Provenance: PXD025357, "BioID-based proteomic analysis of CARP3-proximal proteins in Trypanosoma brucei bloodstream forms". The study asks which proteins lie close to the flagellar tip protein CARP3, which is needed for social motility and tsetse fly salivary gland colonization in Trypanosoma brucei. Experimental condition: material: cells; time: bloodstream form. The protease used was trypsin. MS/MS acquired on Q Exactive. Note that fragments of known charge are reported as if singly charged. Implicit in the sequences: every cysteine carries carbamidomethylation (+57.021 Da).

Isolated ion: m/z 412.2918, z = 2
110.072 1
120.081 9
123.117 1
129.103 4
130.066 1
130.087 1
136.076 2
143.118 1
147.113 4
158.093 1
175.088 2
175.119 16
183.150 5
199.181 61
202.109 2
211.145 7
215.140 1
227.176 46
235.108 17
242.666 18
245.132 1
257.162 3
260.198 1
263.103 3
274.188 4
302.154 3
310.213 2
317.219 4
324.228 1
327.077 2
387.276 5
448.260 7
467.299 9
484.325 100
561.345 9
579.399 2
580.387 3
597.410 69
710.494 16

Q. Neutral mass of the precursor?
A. 822.569 Da, obtained as 2 × (m/z − 1.00728).

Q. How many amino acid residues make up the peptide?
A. Number of residues: 7.

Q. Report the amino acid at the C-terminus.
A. R (arginine).

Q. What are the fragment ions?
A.
175.12 → y1 +R
274.19 → y2 +V
387.28 → y3 +L
484.33 → y4 +P
242.67 → y4 2+
597.41 → y5 +L
710.49 → y6 +L
227.18 → b2 +LL
158.09 → y1-NH3
257.16 → y2-NH3
467.30 → y4-NH3
580.39 → y5-NH3
199.18 → a2
183.15 → LP-CO internal
211.15 → LP internal
310.21 → PLV internal
324.23 → LLP internal

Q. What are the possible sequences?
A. LLLPLVR (very high, 99%)